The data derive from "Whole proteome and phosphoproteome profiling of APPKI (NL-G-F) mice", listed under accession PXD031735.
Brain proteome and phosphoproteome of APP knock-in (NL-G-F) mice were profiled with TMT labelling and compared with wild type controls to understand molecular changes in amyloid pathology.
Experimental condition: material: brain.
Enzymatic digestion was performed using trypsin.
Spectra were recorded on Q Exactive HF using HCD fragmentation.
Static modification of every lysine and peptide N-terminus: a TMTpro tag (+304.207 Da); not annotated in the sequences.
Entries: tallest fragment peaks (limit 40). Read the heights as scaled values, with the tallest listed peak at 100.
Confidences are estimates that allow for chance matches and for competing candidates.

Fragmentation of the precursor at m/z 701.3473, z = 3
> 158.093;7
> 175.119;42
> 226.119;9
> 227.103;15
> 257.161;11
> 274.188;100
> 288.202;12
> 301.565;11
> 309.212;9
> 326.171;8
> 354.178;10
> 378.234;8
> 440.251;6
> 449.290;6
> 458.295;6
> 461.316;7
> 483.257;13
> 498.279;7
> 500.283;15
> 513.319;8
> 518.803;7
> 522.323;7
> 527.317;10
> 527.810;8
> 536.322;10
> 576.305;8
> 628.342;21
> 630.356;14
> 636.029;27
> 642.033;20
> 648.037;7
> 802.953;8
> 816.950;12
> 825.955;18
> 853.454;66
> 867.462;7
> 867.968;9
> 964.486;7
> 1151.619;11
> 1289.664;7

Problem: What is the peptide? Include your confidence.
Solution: RRS(+79.97)S(+79.97)GLQPQGAPEVR
How sure: almost certain, 99%

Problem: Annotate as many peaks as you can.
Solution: 274.188: y2, 853.454: y8, 175.119: y1, 628.342: y6, 227.103: internal PE, 500.283: y4, 483.257: y4-NH3, 1151.619: y11, 257.161: y2-NH3, 354.178: internal QPQ, 309.212: b2^2+, 226.119: internal QP, 326.171: internal PEV, 158.093: y1-NH3, 964.486: y9-NH3, 461.316: b1